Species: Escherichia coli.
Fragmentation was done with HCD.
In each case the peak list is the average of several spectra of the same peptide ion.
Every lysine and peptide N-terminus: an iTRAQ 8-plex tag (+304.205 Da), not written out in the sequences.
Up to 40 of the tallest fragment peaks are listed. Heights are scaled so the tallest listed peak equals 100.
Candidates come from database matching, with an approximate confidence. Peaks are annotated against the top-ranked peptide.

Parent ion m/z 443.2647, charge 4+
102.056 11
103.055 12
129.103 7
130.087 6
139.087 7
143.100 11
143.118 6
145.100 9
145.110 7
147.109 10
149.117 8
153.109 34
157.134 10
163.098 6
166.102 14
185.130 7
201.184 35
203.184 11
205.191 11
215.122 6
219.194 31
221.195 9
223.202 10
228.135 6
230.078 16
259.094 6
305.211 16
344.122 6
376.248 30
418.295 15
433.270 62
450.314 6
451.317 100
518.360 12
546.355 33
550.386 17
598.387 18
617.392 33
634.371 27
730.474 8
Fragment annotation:
y_1	451.317
y_2	550.386
b_1	376.248
b_2	433.270
b_3	546.355
b_4	617.392
b_5	730.474
a_3	518.360
int IA-CO	157.134
int IA	185.130
int LN	228.135
int ND	230.078
int NDN	344.122
whole tag	305.211
First choice: AGIALNDNFVK
Match confidence: high
Modifications: only the fixed ones
Formula: C66[13C]14H132N20[15N]2O22
Calculated monoisotopic mass: 1769.0297 Da
Share of listed intensity explained: 52%
Protein match: Glyceraldehyde-3-phosphate dehydrogenase A (gapA, P0A9B2)
Position in protein: 297-307
Protein's organism: Escherichia coli
Order not shown by the fragments: N6-F9